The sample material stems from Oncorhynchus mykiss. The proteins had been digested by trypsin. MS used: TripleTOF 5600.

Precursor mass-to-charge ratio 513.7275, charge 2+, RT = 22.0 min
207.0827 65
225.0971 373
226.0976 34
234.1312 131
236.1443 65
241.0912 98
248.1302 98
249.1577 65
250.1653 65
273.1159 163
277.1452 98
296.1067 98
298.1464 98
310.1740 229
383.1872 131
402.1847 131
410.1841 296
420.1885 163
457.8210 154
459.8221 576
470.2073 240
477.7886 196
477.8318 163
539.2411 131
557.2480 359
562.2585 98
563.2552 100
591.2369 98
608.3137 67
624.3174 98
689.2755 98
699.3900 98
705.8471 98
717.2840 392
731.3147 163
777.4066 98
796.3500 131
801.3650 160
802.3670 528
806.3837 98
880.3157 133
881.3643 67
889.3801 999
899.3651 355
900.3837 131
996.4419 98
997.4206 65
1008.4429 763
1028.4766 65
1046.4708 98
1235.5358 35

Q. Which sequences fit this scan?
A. HSANFC[Carbamidomethyl]YK, probability 0.99

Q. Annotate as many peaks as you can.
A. 889.3801 y7; 802.3670 y6; 717.2840 b6; 225.0971 b2; 557.2480 b5; 410.1841 b4; 470.2073 y3; 310.1740 y2; 420.1885 int. SANF; 731.3147 y5; 539.2411 b5-H2O

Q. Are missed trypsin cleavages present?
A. No, none.

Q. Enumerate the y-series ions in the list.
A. y2, y3, y5, y6 and y7.